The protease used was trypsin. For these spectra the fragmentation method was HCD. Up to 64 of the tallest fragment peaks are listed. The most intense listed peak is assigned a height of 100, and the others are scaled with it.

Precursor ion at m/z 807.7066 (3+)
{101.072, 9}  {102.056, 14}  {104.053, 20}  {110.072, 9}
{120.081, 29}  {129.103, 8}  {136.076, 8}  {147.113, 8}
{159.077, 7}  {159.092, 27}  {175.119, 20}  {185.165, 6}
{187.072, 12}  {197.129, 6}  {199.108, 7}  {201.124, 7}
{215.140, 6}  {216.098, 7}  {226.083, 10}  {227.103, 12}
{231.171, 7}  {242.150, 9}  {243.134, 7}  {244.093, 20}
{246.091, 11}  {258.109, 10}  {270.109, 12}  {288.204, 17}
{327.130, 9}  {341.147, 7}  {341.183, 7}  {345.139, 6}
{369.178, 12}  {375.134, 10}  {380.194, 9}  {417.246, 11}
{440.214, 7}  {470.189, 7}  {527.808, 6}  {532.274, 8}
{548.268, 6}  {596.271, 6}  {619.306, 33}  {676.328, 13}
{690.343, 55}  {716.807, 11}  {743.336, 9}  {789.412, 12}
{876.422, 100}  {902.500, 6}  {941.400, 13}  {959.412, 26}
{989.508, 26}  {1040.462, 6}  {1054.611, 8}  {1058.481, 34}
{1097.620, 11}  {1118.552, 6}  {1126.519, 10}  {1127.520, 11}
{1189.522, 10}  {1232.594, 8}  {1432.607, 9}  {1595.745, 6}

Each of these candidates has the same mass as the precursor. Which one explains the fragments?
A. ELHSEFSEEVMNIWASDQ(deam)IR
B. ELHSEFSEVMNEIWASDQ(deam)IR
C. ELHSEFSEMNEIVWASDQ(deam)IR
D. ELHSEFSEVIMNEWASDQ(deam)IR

Best fit: B
b and y ion matches: 15 for A, 19 for B, 12 for C and 13 for D.

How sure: near certain
Peak assignments: y(7) (876.422), y(6) (690.343), b(9) (1058.481), y(5) (619.306), immonium F (120.081), immonium W (159.092), y(8) (989.508), b(8) (959.412), int(NE) (244.093), y(1) (175.119), immonium M (104.053), y(2) (288.204), a(1) (102.056), b(8)-H2O (941.400), y(3) (417.246), b(12)^2+ (716.807), int(MN) (246.091), b(10) (1189.522), int(MNE) (375.134), int(NE-H2O) (226.083), b(12) (1432.607), b(3) (380.194), b(6) (743.336), immonium H (110.072), y(10) (1232.594), y(4) (532.274), int(NE-CO) (216.098), int(AS) (159.077), b(2) (243.134), y(9) (1118.552), b(5) (596.271), b(9)-H2O (1040.462), a(2) (215.140)